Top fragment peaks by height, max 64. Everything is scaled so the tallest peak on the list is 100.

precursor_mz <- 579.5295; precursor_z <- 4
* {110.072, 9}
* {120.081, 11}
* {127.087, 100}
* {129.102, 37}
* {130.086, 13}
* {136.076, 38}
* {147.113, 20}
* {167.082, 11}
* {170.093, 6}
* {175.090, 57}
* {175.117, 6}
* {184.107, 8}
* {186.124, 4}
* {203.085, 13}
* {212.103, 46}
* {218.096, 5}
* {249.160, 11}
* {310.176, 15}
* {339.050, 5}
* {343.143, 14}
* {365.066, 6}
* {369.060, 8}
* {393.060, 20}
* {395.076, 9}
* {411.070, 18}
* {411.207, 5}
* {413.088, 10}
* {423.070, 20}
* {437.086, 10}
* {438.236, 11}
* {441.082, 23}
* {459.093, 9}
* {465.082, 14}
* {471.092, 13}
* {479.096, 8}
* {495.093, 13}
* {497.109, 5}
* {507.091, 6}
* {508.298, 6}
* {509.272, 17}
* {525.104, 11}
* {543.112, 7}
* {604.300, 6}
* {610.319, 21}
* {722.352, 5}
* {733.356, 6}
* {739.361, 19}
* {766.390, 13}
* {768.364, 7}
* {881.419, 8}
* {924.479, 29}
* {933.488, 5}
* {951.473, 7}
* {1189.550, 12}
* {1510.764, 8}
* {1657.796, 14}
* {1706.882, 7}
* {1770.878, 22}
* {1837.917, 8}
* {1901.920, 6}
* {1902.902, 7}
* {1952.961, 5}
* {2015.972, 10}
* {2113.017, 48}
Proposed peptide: AMPNMLM[+15.9949]FRPADGKETAGAYK 0.75; else AMPNM[+15.9949]LMFRPADGKETAGAYK 0.20
The fragments leave the site open.
Protein: transketolase (LOC100837200, I1H1V5); Residues: 563-583; Precursor neutral mass: 2314.089 Da
Explained peaks for the leading candidate: 120.081 = Imm-F, 129.102 = y1-H2O, 130.086 = y1-NH3, 136.076 = Imm-Y, 147.113 = y1, 175.090 = a2, 184.107 = int PN-CO, 186.124 = int GK, 203.085 = b2, 212.103 = int PN, 310.176 = y2, 343.143 = int MPN, 438.236 = y4, 509.272 = y5, 604.300 = y12^2, 610.319 = y6, 739.361 = y7, 924.479 = y9, 951.473 = y17^2, 1510.764 = y14, 1657.796 = y15, 1706.882 = y16-CH4SO, 1770.878 = y16, 1837.917 = y17-CH4SO, 1901.920 = y17, 2015.972 = y18, 2113.017 = y19

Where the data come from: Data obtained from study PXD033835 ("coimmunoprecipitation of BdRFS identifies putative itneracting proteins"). Taxon: Brachypodium distachyon. The sample: material: leaf; health: healthy; extract: co-immunoprecipitation eluate, in-gel trypsin digest. The peptides come from proteins digested with trypsin. The instrument used was Q Exactive HF. Fragment m/z values are singly charged equivalents where a charge could be assigned, and as recorded otherwise.